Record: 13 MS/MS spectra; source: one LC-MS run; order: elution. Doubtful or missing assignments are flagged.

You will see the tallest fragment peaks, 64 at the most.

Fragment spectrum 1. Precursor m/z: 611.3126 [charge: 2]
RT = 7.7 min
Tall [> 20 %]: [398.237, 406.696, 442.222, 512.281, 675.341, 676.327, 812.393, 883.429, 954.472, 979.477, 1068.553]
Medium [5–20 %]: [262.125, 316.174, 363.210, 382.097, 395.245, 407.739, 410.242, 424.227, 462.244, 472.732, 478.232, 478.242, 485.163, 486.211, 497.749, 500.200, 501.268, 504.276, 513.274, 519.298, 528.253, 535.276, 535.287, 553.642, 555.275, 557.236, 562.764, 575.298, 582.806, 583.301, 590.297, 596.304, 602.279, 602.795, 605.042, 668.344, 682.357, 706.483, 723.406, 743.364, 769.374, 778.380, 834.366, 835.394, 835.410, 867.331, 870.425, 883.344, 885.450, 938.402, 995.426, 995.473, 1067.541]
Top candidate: GPIAAHYGGPGPK
Confidence in the match: 99%
Elemental formula: C56H84N16O15; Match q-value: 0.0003; Observed mass: 1220.611 Da
Assigned peaks:
398.237  y4
410.242  b5
442.222  y9++
512.281  y6
582.806  y12++
602.795  prec-NH3++
675.341  y7
812.393  y8
883.429  y9
954.472  y10
1067.541  y11

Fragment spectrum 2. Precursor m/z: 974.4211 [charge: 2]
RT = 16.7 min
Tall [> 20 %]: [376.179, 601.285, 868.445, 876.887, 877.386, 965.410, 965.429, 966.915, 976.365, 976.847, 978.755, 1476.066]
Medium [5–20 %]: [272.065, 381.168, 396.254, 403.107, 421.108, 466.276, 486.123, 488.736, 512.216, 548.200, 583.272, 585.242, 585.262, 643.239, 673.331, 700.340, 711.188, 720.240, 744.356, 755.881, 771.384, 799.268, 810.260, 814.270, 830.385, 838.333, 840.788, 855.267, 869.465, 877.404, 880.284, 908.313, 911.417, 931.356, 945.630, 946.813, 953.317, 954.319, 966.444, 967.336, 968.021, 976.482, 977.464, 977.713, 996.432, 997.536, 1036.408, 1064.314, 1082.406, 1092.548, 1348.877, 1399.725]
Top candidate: EC[Carbamidomethyl]MEC[Carbamidomethyl]LEKPVAPQNDK
Confidence in the match: 90%
Elemental formula: C79H130N22O29S3; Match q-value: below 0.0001; Observed mass: 1946.828 Da
Assigned peaks:
272.065  b2-H2O
376.179  y3
403.107  b3-H2O
583.272  y5-H2O
601.285  y5
771.384  y7
868.445  y8
965.429  prec-H2O++

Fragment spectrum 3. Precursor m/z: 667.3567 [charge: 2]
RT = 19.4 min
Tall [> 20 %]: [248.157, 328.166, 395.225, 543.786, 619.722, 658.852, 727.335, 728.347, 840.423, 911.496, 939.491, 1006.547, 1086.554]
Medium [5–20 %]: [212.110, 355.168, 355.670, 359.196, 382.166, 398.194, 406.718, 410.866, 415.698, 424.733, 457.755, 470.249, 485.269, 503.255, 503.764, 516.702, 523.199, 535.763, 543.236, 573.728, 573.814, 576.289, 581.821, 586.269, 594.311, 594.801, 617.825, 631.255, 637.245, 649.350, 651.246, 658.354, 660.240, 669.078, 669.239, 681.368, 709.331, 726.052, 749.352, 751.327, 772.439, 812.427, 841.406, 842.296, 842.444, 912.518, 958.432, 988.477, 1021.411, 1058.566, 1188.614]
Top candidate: MVQALADIPFTK
Confidence in the match: 35%
Competing matches: SQRLVESRAMR with an M+1 precursor (25%); other (40%)
Another sequence also explains some of the peaks.
Observed mass: 1332.699 Da
Assigned peaks under the best match:
248.157  y2
395.225  y3
543.786  y10-NH3++
658.354  prec-H2O++
842.444  b8
911.496  a9
939.491  b9
1058.566  a10
1086.554  b10

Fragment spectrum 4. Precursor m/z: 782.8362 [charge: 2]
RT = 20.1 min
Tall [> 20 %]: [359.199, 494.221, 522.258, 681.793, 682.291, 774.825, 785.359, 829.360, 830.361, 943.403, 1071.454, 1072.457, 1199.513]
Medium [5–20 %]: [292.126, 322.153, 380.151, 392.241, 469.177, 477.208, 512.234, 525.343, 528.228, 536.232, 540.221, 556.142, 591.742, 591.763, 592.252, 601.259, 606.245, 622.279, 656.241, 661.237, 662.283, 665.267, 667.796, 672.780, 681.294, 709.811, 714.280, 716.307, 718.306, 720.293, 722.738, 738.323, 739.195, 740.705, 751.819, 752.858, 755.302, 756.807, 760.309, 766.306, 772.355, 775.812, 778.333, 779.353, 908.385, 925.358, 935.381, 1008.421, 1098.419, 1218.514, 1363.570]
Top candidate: TTYQQNFC[Carbamidomethyl]YPSR
Confidence in the match: 99%
Elemental formula: C68H97N19O22S; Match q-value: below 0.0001; Observed mass: 1563.658 Da
Assigned peaks:
292.126  int. YQ
359.199  y3
494.221  b4
522.258  y4
536.232  y8++
591.742  y9-NH3++
622.279  b5
665.267  y5-NH3
672.780  y10-H2O++
681.793  y10++
682.291  y5
718.306  b6-H2O
829.360  y6
943.403  y7
1071.454  y8
1199.513  y9

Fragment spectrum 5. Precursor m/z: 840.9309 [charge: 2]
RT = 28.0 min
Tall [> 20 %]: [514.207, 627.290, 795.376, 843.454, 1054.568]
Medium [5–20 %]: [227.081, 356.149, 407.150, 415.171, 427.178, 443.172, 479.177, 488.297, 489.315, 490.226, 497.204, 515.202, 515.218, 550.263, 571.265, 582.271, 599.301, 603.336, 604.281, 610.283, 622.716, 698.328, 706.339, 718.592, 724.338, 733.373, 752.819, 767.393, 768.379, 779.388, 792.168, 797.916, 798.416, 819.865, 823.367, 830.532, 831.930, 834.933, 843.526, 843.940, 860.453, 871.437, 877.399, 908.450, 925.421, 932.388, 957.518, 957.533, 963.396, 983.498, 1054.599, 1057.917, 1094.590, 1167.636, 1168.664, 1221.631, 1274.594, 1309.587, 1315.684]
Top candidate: SPEEAIPPKEDDILK
Confidence in the match: 90%
Elemental formula: C74H121N17O27; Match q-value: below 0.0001; Observed mass: 1679.847 Da
Assigned peaks:
427.178  int. PEEA
443.172  b4
488.297  y4
514.207  b5
599.301  a6
603.336  y5
627.290  b6
698.328  int. PKEDDI
706.339  b7-H2O
724.338  b7
831.930  prec-H2O++
860.453  y7
957.518  y8
1054.568  y9
1167.636  y10

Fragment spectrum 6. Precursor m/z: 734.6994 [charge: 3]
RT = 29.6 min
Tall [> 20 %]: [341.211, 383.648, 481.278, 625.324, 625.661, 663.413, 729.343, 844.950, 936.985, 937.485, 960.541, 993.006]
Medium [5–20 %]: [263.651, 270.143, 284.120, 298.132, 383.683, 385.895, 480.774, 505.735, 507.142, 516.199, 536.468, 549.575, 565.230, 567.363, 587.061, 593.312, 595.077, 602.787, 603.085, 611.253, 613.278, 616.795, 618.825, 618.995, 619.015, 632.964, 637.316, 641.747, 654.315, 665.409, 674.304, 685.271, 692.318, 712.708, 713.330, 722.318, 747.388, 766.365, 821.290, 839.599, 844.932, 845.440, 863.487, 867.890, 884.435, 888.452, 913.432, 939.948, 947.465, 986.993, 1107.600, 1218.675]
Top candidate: EAEPSPVQQEFPAEPPKPPK
Confidence in the match: 90%
Elemental formula: C100H152N24O32; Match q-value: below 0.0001; Observed mass: 2201.076 Da
Assigned peaks:
341.211  y3
480.774  y9++
611.253  b6
618.825  y11++
663.413  y6
692.318  b7-H2O
729.343  int. PVQQEF
844.950  y15++
863.487  y8
888.452  y16++
936.985  y17++
937.485  y17++ isotope
960.541  y9
993.006  y18-NH3++
1107.600  y10

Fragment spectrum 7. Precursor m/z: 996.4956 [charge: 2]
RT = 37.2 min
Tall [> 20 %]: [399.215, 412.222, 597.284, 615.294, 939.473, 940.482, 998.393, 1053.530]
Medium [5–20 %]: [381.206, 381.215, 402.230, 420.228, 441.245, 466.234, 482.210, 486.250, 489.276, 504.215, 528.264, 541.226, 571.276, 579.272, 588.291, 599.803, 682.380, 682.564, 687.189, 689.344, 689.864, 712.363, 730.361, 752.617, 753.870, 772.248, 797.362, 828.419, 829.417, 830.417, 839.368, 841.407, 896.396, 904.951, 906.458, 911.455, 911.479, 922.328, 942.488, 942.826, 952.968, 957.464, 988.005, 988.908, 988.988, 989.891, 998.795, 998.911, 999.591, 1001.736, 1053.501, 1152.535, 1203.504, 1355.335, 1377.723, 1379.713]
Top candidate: SPTISEPQVPQPENEALR
Confidence in the match: 90%
Elemental formula: C85H138N24O31; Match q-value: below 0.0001; Observed mass: 1990.977 Da
Assigned peaks:
381.215  b4-H2O
486.250  b5
528.264  int. PTISE
541.226  int. PENEA
597.284  b6-H2O
615.294  b6
712.363  b7
753.870  y13++
828.419  y7
911.479  a9
939.473  b9
940.482  b9 isotope
988.005  prec-NH3++
1053.530  y9
1377.723  y12

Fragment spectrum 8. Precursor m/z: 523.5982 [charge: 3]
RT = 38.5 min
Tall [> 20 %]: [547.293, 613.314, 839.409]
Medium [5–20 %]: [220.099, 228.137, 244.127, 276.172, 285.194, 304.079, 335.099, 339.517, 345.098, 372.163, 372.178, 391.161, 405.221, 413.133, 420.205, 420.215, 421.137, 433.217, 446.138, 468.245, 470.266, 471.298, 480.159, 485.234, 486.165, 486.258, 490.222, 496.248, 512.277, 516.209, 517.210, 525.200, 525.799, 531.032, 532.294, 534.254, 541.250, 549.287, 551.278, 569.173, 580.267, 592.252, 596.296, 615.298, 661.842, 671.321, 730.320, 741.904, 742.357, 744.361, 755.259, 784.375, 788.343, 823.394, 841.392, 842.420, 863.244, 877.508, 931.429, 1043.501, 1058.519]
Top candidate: GLGVNAAFPEGFHPR
Confidence in the match: 90%
Elemental formula: C72H105N21O19; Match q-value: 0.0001; Observed mass: 1567.773 Da
Assigned peaks:
420.205  y7++
485.234  y8-NH3++
512.277  b6
596.296  y5-NH3
613.314  y5
742.357  y6
839.409  y7

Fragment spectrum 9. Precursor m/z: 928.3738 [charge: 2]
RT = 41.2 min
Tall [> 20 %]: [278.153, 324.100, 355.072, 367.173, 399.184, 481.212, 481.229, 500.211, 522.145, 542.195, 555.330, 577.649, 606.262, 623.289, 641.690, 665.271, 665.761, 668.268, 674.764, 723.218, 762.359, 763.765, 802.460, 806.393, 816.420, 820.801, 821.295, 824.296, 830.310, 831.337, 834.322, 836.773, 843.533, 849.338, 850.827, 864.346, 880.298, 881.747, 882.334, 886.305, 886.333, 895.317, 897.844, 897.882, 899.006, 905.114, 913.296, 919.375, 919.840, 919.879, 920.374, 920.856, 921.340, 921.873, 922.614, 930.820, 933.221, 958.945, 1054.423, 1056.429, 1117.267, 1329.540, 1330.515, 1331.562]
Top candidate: EPWNPC[Carbamidomethyl]ELYQGM[Oxidation]C[Carbamidomethyl]R
Confidence in the match: 60%
Competing matches: other (40%)
Observed mass: 1854.733 Da
Assigned peaks:
606.262  b5-H2O
665.271  y10++
919.375  prec-H2O++
919.879  prec-NH3++
920.374  prec-NH3++ isotope
1329.540  y10

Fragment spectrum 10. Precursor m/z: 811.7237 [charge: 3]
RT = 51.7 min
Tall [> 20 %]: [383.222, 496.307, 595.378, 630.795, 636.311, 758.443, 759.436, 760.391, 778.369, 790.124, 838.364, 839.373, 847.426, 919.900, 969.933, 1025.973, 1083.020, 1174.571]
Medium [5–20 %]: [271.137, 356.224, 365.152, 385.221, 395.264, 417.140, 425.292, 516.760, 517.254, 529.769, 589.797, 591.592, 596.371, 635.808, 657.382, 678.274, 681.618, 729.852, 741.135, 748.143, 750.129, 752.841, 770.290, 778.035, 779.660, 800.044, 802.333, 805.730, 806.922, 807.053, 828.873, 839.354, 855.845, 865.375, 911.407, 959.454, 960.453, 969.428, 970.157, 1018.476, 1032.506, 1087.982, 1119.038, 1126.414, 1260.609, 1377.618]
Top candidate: TPALIVYGDQDPMGQSSFEHLK
Confidence in the match: 90%
Elemental formula: C108H165N27O35S; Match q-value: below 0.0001; Observed mass: 2432.149 Da
Assigned peaks:
383.222  b4
395.264  int. PALI
496.307  b5
516.760  y9++
595.378  b6
630.795  y11++
758.443  b7
760.391  y6
805.730  prec-H2O+++
838.364  y15++
847.426  y7
911.407  y16-NH3++
919.900  y16++
969.428  y17++
1025.973  y18++
1032.506  y9
1260.609  y11

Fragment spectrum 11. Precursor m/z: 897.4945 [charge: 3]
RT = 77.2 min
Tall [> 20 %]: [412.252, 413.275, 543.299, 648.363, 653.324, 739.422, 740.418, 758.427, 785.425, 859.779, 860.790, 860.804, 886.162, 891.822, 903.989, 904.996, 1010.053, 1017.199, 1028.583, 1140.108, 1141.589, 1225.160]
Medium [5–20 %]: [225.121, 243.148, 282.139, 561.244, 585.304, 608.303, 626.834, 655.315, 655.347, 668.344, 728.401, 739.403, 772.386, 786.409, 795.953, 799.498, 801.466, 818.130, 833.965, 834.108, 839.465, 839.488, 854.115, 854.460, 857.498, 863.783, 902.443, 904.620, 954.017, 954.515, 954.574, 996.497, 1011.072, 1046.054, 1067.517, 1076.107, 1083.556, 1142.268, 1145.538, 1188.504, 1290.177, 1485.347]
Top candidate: LQGIMELVESIPKPEPVTEVSAPVK
Confidence in the match: 90%
Elemental formula: C121H204N28O38S; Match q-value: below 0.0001; Observed mass: 2689.462 Da
Assigned peaks:
225.121  b2-NH3
282.139  b3-NH3
412.252  b4
543.299  b5
626.834  y12++
648.363  int. PKPEPV
655.315  b6-NH3
739.422  y14++
785.425  b7
795.953  y15++
839.465  y16++
891.822  prec-NH3+++
903.989  y17++
996.497  b9-NH3
1010.053  y19++
1046.054  b19++
1083.556  b10-NH3
1140.108  y21++
1225.160  y23++

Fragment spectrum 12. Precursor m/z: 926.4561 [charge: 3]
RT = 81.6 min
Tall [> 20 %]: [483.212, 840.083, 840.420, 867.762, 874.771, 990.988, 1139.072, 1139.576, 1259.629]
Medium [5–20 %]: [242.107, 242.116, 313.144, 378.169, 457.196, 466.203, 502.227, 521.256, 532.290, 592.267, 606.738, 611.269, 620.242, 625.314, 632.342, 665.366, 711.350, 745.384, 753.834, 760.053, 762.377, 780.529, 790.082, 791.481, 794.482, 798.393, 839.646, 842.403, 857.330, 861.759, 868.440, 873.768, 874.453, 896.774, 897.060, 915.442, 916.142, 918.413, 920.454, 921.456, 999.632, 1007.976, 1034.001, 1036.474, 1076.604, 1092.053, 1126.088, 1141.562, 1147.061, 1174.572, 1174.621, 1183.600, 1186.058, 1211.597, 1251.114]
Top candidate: ASTPGSPLSPTEYEHFFALLTPTWK
Confidence in the match: 90%
Elemental formula: C131H189N29O38; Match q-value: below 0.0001; Observed mass: 2776.346 Da
Assigned peaks:
242.116  b3-H2O
483.212  b6-H2O
632.342  y5
711.350  b8
745.384  y12++
798.393  b9
840.083  y22+++
840.420  y22+++ isotope
873.768  y23+++
920.454  prec-H2O+++
1007.976  b19-H2O++
1034.001  y17++
1076.604  y9
1139.072  y19++
1139.576  y19++ isotope
1251.114  y22-NH3++
1259.629  y22++

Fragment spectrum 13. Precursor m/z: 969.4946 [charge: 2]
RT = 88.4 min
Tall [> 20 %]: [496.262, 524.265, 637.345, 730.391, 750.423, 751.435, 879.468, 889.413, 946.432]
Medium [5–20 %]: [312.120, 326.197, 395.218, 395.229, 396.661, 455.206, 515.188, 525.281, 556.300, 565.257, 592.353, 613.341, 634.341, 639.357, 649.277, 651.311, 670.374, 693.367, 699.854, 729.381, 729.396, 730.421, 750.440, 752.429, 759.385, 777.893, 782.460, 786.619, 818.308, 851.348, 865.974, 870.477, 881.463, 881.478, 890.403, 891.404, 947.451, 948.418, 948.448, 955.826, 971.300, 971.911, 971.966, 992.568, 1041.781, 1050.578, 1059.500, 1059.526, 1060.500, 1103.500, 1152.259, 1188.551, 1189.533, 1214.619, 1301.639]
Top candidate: [Gln->pyro-Glu]-QVLAELLELGC[Carbamidomethyl]PEQSLR
Confidence in the match: 99%
Elemental formula: C84H140N22O28S; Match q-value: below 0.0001; Observed mass: 1936.975 Da
Assigned peaks:
395.229  b4
515.188  int. C[Carbamidomethyl]PEQ
524.265  b5
637.345  b6
651.311  y11++
729.396  y6
750.440  b7
879.468  b8
889.413  y7
946.432  y8
992.568  b9
1059.526  y9
1188.551  y10
1301.639  y11

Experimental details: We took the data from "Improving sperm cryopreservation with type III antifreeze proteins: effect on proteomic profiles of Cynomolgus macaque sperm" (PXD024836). Sample details: organism: Macaca fascicularis; material: sperm. enzyme=trypsin. Recorded on timsTOF Pro.